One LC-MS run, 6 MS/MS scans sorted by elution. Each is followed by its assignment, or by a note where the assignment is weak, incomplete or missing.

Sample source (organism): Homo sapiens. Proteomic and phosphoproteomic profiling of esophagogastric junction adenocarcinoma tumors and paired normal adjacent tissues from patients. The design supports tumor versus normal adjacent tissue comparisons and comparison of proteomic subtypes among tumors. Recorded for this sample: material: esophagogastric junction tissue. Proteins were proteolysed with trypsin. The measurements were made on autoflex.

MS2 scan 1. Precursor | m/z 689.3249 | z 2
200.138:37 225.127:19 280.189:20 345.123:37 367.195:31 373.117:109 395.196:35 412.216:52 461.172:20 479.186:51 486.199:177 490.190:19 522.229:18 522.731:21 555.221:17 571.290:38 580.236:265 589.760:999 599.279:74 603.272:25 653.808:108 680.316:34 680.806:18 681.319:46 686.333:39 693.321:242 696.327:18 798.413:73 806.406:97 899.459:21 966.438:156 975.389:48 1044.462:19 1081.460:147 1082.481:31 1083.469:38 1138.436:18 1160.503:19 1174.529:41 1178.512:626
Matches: unknown
Measured neutral mass: 1376.635 Da

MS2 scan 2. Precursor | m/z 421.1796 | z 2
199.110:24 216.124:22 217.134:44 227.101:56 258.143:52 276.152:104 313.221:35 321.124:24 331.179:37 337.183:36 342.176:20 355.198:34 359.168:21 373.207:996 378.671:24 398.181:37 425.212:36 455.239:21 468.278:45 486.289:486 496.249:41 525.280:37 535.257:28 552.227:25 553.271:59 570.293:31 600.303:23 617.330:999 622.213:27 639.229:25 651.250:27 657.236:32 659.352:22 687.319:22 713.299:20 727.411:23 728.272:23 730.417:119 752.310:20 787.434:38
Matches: no confident match
Measured neutral mass: 840.345 Da

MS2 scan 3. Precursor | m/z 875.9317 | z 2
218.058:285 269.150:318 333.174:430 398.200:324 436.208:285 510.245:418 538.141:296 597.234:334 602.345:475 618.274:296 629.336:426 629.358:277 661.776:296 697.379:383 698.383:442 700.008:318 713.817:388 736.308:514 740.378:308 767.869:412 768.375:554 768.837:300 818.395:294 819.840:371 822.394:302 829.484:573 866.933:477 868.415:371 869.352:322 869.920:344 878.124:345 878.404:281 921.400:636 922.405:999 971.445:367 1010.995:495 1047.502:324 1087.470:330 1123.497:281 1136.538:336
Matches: no reliable match
Measured neutral mass: 1749.849 Da

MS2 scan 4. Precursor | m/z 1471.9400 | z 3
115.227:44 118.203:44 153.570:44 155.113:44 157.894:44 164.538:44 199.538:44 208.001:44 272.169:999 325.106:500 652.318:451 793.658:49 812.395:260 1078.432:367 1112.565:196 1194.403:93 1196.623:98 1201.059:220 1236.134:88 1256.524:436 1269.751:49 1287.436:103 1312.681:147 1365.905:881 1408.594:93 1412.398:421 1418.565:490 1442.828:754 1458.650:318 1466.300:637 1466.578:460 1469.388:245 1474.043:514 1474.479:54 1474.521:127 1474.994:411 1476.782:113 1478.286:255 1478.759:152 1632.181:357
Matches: unknown
Measured neutral mass: 4412.798 Da

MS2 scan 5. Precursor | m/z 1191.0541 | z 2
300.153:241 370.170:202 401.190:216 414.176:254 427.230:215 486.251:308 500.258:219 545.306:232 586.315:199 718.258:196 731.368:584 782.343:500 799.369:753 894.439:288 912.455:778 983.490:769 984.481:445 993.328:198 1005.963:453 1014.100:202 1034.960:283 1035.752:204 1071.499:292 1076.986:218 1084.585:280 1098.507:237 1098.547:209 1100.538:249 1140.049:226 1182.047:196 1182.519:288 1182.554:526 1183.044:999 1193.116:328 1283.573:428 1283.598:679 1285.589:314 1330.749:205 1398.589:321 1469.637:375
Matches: unknown
Measured neutral mass: 2380.094 Da

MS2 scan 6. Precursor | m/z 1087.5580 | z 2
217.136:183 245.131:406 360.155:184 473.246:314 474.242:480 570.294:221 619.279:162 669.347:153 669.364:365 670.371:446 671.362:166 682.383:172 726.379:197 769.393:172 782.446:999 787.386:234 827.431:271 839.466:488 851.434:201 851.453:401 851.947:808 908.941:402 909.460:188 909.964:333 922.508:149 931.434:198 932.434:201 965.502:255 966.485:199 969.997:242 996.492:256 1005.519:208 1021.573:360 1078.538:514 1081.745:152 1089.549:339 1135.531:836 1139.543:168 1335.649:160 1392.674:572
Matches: no peptide assigned
Measured neutral mass: 2173.101 Da